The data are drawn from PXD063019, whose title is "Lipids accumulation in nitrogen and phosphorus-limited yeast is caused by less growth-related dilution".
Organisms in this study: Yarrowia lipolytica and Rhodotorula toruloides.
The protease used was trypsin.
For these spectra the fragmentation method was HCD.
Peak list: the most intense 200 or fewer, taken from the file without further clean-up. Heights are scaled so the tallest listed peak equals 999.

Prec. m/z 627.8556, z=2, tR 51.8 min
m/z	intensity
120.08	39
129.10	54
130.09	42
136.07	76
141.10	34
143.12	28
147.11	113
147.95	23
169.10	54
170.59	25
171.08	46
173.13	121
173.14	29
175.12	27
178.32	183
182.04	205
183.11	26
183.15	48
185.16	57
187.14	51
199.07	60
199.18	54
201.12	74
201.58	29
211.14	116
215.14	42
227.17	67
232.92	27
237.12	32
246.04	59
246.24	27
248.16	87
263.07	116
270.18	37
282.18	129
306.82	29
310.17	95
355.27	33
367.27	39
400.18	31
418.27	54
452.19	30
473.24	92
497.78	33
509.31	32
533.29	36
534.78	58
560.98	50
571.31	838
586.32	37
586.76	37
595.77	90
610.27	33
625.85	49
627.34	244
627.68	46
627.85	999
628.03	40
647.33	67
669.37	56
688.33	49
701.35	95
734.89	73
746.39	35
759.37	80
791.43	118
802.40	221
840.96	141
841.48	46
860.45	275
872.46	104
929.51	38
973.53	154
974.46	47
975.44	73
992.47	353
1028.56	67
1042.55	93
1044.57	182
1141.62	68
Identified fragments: y1 +K = 147.11, y2 +T = 248.16, y4 +AV = 418.27, y5 +D = 533.29, y6 +N = 647.33, y8 +NV = 860.45, y9 +I = 973.53, y10 +A = 1044.57, y11 +P = 1141.62, y11++ = 571.31, b2 +IP = 211.14, b3 +A = 282.18, b5 +IN = 509.31, y1-H2O = 129.10, y1-NH3 = 130.09, a2 = 183.15, precursor++ = 627.85
Sequences that fit: {"IPAINVNDAVTK": 0.99}
Residues whose order the peaks leave open: A9-V10